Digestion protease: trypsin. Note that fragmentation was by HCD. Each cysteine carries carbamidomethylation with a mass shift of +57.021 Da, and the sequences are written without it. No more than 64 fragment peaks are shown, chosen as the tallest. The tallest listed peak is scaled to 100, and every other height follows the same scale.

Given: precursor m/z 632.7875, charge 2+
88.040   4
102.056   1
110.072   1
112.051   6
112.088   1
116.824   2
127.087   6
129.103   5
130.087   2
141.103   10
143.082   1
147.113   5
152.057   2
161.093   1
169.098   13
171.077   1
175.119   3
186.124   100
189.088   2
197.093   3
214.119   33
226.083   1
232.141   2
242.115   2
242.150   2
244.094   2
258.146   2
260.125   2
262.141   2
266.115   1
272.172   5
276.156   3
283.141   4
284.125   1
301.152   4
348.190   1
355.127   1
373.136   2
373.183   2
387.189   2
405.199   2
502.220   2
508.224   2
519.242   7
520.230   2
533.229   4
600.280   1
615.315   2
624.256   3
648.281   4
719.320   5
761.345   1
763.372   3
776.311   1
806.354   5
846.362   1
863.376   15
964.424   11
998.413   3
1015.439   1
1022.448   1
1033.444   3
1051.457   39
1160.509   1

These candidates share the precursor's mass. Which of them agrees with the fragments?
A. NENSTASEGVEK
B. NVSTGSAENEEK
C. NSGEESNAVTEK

The answer is B, NVSTGSAENEEK.

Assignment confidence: very strong
Peak labels:
102.06  imm(E)
129.10  y1-H2O
130.09  y1-NH3
147.11  y1
161.09  internal ST-CO
171.08  internal ST-H2O
186.12  a2
189.09  internal ST
197.09  b2-NH3
214.12  b2
226.08  internal EN-H2O
244.09  internal EN
258.15  y2-H2O
276.16  y2
283.14  b3-H2O
284.13  b3-NH3
301.15  b3
355.13  internal ENE-H2O
373.14  internal ENE
387.19  y3-H2O
405.20  y3
502.22  y4-NH3
519.24  y4
648.28  y5
719.32  y6
806.35  y7
863.38  y8
964.42  y9
1033.44  y10-H2O
1051.46  y10